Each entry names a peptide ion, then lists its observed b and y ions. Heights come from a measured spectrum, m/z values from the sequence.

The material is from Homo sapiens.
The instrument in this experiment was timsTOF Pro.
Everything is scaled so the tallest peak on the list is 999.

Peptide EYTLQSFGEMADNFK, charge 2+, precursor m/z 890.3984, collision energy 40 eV
BEGIN PEAKS
394.161;921 <b(3)>
507.245;960 <b(4)>
594.288;611 <y(5)>
635.304;456 <b(5)>
725.329;757 <y(6)>
911.393;815 <y(8)>
1055.468;601 <b(9)>
1058.461;340 <y(9)>
1145.493;534 <y(10)>
1186.509;398 <b(10)>
1257.546;999 <b(11)>
1386.636;475 <y(12)>
END PEAKS

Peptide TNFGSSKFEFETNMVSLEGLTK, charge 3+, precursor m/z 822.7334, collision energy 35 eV
BEGIN PEAKS
363.166;342 <b(3)>
499.733;62 <b(9)^2>
507.220;382 <b(5)>
547.309;258 <y(5)>
573.267;528 <b(10)^2>
594.252;556 <b(6)>
637.788;556 <b(11)^2>
660.393;314 <y(6)>
661.337;982 <y(12)^2>
688.312;146 <b(12)^2>
722.347;292 <b(7)>
745.333;797 <b(13)^2>
747.425;999 <y(7)>
810.854;213 <b(14)^2>
846.493;618 <y(8)>
860.388;500 <b(15)^2>
977.534;404 <y(9)>
998.458;241 <b(9)>
1052.517;483 <y(19)^2>
1053.478;780 <b(19)^2>
1091.577;191 <y(10)>
1126.051;634 <y(20)^2>
1160.544;247 <b(21)^2>
1192.624;258 <y(11)>
END PEAKS

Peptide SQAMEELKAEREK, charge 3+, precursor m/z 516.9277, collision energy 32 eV
BEGIN PEAKS
287.135;811 <b(3)>
380.719;979 <y(6)^2>
437.261;851 <y(7)^2>
561.299;257 <y(4)>
566.304;722 <y(9)^2>
631.824;851 <y(10)^2>
632.336;999 <y(5)>
667.343;880 <y(11)^2>
760.431;495 <y(6)>
873.515;425 <y(7)>
1002.558;475 <y(8)>
1131.600;623 <y(9)>
END PEAKS

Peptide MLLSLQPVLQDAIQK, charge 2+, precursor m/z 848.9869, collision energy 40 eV
BEGIN PEAKS
245.132;170 <b(2)>
358.216;641 <b(3)>
445.248;999 <b(4)>
558.332;622 <b(5)>
574.320;481 <y(5)>
686.391;867 <b(6)>
882.512;622 <b(8)>
995.596;424 <b(9)>
1011.583;528 <y(9)>
1139.642;820 <y(10)>
1252.726;85 <y(11)>
END PEAKS

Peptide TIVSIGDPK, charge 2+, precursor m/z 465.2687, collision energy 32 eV
BEGIN PEAKS
215.139;356 <b(2)>
244.166;537 <y(2)>
416.214;144 <y(4)>
529.298;856 <y(5)>
616.330;691 <y(6)>
715.398;999 <y(7)>
END PEAKS

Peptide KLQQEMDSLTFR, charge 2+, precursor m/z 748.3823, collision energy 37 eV
BEGIN PEAKS
370.245;834 <b(3)>
536.319;999 <y(4)>
623.351;582 <y(5)>
627.346;922 <b(5)>
738.378;680 <y(6)>
869.419;999 <y(7)>
998.461;593 <y(8)>
1073.530;670 <b(9)>
1126.520;582 <y(9)>
1254.578;582 <y(10)>
END PEAKS

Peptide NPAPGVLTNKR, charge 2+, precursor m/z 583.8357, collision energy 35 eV
BEGIN PEAKS
212.103;172 <b(2)>
283.140;331 <b(3)>
518.305;496 <y(4)>
631.389;999 <y(5)>
730.457;536 <y(6)>
787.478;318 <y(7)>
884.531;794 <y(8)>
955.568;721 <y(9)>
992.552;344 <b(10)>
END PEAKS

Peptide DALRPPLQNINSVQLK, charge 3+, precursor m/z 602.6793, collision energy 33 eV
BEGIN PEAKS
260.197;462 <y(2)>
277.158;495 <b(5)^2>
325.685;999 <b(6)^2>
456.257;806 <b(4)>
487.324;495 <y(4)>
574.356;630 <y(5)>
688.399;722 <y(6)>
763.446;529 <b(7)>
801.483;940 <y(7)>
810.483;437 <y(14)^2>
891.505;403 <b(8)>
915.526;395 <y(8)>
1005.548;470 <b(9)>
END PEAKS

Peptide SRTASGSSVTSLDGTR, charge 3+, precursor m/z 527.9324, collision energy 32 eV
BEGIN PEAKS
244.140;403 <b(2)>
333.188;350 <y(3)>
345.188;337 <b(3)>
416.225;115 <b(4)>
448.215;872 <y(4)>
467.733;440 <b(10)^2>
503.257;325 <b(5)>
511.249;374 <b(11)^2>
560.279;238 <b(6)>
561.299;691 <y(5)>
647.311;423 <b(7)>
648.331;843 <y(6)>
704.339;238 <b(15)^2>
734.343;999 <b(8)>
749.379;872 <y(7)>
833.411;695 <b(9)>
848.447;201 <y(8)>
934.459;259 <b(10)>
935.479;45 <y(9)>
1021.491;333 <b(11)>
END PEAKS

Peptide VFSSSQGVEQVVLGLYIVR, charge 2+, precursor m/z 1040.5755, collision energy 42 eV
BEGIN PEAKS
274.187;423 <y(2)>
387.271;640 <y(3)>
421.208;314 <b(4)>
550.335;442 <y(4)>
636.299;525 <b(6)>
663.419;416 <y(5)>
693.320;429 <b(7)>
720.440;999 <y(6)>
792.389;346 <b(8)>
833.524;378 <y(7)>
921.431;442 <b(9)>
932.593;314 <y(8)>
1031.661;340 <y(9)>
1049.490;282 <b(10)>
1148.558;327 <b(11)>
1247.627;519 <b(12)>
1288.762;416 <y(11)>
1360.711;333 <b(13)>
1417.732;391 <b(14)>
1444.852;160 <y(13)>
1572.911;58 <y(14)>
END PEAKS